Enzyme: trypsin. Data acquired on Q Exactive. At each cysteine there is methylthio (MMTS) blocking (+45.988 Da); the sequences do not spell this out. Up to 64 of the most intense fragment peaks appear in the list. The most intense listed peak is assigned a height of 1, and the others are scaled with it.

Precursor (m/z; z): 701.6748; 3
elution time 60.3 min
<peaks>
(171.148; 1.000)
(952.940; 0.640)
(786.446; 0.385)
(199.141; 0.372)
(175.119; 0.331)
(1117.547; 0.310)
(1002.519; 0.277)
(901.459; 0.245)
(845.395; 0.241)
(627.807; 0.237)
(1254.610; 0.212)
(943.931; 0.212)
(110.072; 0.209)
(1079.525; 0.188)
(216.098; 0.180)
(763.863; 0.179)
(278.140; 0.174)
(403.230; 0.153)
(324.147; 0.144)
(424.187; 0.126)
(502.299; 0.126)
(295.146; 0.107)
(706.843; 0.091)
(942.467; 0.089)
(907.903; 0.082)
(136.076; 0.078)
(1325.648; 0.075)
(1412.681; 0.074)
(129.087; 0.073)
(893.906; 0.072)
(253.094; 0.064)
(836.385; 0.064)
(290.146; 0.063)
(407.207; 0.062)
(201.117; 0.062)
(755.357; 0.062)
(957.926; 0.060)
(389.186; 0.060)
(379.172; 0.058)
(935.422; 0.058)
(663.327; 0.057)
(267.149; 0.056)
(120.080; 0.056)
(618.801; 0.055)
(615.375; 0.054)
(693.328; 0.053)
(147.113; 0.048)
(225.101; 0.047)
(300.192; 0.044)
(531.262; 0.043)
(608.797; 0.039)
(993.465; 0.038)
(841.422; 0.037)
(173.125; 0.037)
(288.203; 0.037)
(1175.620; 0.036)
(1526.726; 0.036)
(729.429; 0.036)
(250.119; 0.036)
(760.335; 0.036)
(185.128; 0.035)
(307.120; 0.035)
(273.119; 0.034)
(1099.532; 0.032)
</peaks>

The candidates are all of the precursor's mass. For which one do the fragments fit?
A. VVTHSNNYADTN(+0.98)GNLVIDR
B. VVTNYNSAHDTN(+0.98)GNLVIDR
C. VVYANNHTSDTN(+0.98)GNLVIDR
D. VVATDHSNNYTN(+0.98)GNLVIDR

B

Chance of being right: 0.99
Annotated peaks: 110.072 = Imm-H | 136.076 = Imm-Y | 171.148 = a2 | 175.119 = y1 | 199.141 = b2 | 216.098 = int(TN) | 253.094 = int(HD) | 273.119 = y2-17 | 290.146 = y2 | 300.192 = b3 | 403.230 = y3 | 502.299 = y4 | 618.801 = y11-18^2 | 627.807 = y11^2 | 663.327 = y12^2 | 706.843 = y13^2 | 729.429 = y6 | 755.357 = y14-17^2 | 763.863 = y14^2 | 786.446 = y7 | 836.385 = y15-18^2 | 845.395 = y15^2 | 893.906 = y16-17^2 | 943.931 = y17-18^2 | 952.940 = y17^2 | 993.465 = y18-18^2 | 1002.519 = y9 | 1099.532 = y10-18 | 1117.547 = y10 | 1254.610 = y11 | 1325.648 = y12 | 1412.681 = y13 | 1526.726 = y14